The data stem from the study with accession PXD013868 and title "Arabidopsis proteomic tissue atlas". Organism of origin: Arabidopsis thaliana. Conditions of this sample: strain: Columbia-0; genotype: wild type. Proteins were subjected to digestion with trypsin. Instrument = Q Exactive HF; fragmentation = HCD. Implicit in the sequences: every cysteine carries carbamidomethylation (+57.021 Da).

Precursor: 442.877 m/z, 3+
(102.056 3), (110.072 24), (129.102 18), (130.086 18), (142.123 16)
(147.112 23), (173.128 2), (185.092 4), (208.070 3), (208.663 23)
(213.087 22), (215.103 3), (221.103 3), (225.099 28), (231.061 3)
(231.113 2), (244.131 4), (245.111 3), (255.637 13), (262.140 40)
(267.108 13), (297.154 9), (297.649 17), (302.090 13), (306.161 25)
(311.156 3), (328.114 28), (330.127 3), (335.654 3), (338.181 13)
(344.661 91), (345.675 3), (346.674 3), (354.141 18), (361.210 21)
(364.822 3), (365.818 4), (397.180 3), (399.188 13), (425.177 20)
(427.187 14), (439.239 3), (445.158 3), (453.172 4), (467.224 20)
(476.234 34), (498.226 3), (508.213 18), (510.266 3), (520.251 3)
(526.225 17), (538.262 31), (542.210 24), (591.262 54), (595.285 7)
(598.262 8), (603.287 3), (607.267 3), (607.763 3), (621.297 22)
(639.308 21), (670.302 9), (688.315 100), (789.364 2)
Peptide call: LSHEATPDDVDK (confidence 0.99)
PTMs: none; Calculated mass: 1325.6099 Da; Explained intensity: 78%; Backbone bonds with an ion: 10 of 11; Neutral mass: 1325.609 Da
Matched peaks:
(102.056 3) <immonium E>, (110.072 24) <immonium H>, (129.102 18) <y1-H2O>, (130.086 18) <y1-NH3>, (142.123 16) <unknown>
(147.112 23) <y1>, (173.128 2) <a2>, (185.092 4) <int PD-CO>, (208.070 3) <unknown>, (208.663 23) <unknown>
(213.087 22) <int PD>, (215.103 3) <int DV>, (221.103 3) <unknown>, (225.099 28) <int SH>, (231.061 3) <int DD>
(231.113 2) <unknown>, (244.131 4) <y2-H2O>, (245.111 3) <y2-NH3>, (255.637 13) <unknown>, (262.140 40) <y2>
(267.108 13) <int HE>, (297.154 9) <unknown>, (297.649 17) <unknown>, (302.090 13) <unknown>, (306.161 25) <unknown>
(311.156 3) <b6-H2O(2+)>, (328.114 28) <int PDD>, (330.127 3) <int DDV>, (335.654 3) <y6-H2O(2+)>, (338.181 13) <b3>
(344.661 91) <y6(2+)>, (345.675 3) <unknown>, (346.674 3) <unknown>, (354.141 18) <int SHE>, (361.210 21) <y3>
(364.822 3) <unknown>, (365.818 4) <unknown>, (397.180 3) <unknown>, (399.188 13) <int EATP>, (425.177 20) <int SHEA>
(427.187 14) <unknown>, (439.239 3) <unknown>, (445.158 3) <int DDVD>, (453.172 4) <unknown>, (467.224 20) <b4>
(476.234 34) <y4>, (498.226 3) <unknown>, (508.213 18) <unknown>, (510.266 3) <a5>, (520.251 3) <b5-H2O>
(526.225 17) <unknown>, (538.262 31) <b5>, (542.210 24) <int PDDVD>, (591.262 54) <y5>, (595.285 7) <unknown>
(598.262 8) <y11-H2O(2+)>, (603.287 3) <unknown>, (607.267 3) <y11(2+)>, (607.763 3) <y11(2+) isotope>, (621.297 22) <b6-H2O>
(639.308 21) <b6>, (670.302 9) <y6-H2O>, (688.315 100) <y6>, (789.364 2) <y7>